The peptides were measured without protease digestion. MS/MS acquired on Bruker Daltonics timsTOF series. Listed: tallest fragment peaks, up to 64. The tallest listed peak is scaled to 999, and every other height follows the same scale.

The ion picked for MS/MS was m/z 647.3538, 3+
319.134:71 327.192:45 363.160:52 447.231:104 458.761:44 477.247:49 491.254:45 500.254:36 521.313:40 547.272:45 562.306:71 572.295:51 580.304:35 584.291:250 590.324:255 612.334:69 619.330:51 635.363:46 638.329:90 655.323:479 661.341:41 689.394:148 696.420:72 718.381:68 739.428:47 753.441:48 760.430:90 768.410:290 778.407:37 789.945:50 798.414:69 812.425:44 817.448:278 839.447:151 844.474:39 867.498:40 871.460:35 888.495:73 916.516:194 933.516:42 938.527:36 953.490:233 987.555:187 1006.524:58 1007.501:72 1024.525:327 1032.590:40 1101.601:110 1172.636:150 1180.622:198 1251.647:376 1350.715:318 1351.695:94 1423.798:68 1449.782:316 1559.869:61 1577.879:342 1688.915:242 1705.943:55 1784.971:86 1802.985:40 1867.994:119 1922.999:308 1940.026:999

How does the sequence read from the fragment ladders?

Charge 3+ and m/z 647.3538 put the neutral mass of the precursor at 1939.040 Da.

y series, read from the C-terminus, beginning at water plus a proton (19.018):
y2 319.134: +300.116 = perhaps H + Y, or N + W (order unknown)
y3 447.231: +128.097 = K
y4 584.291: +137.060 = H
y5 655.323: +71.032 = A
y6 768.410: +113.087 = L/I
y7 839.447: +71.037 = A
y8 953.490: +114.043 = N
y9 1024.525: +71.035 = A
y(n) 1180.622: +156.097 = perhaps R, or G + V (order unknown)
y(n) 1251.647: +71.025 = A
y(n) 1350.715: +99.068 = V
y(n) 1449.782: +99.067 = V
y(n) 1577.879: +128.097 = K
y(n) 1705.943: +128.064 = Q
From the final y ion to the full peptide (MH+): 234.10 = perhaps A + Y, or F + S, or H + P (order unknown)

b series | from N-terminus | start H+ (1.007):
b(n) 363.160: +362.153 = unidentified residues
b(n) 491.254: +128.094 = K
b(n) 590.324: +99.070 = V
b(n) 689.394: +99.070 = V
b(n) 760.430: +71.036 = A
b(n) 817.448: +57.018 = G
b(n) 916.516: +99.068 = V
b(n) 987.555: +71.039 = A
b(n) 1101.601: +114.046 = N
b(n) 1172.636: +71.035 = A
b(n) 1784.971: +612.335 = unidentified residues
Last b ion to whole peptide (MH+, less water): 137.07 = H

Joining the ladders at b 1784.971 and y 319.134: 163.05 = Y

These singly charged ions give only part of the sequence: [gap 234.10]QKVVAGVANALAHKYH. Leu and Ile weigh the same, so both are written L.

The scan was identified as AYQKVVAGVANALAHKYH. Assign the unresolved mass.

AY accounts for the 234.10 gap (calc. 234.100).
Peptide mass: 1939.043 Da (calculated).

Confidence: 99%
Ions assigned: y2+ at 319.134, b3+ at 363.160, y3+ at 447.231, b9++ at 458.761, y8++ at 477.247, b4+ at 491.254, int(AHKY) at 500.254, y10++ at 562.306, y4+ at 584.291, b5+ at 590.324, y5+ at 655.323, b6+ at 689.394, b7+ at 760.430, y6+ at 768.410, b8+ at 817.448, y7+ at 839.447, b9+ at 916.516, y8+ at 953.490, b10+ at 987.555, y9-NH3+ at 1007.501, y9+ at 1024.525, b11+ at 1101.601, b12+ at 1172.636, y11+ at 1180.622, y12+ at 1251.647, y13+ at 1350.715, y14+ at 1449.782, y15+ at 1577.879, y16-NH3+ at 1688.915, y16+ at 1705.943, b17+ at 1784.971, prec+ at 1940.026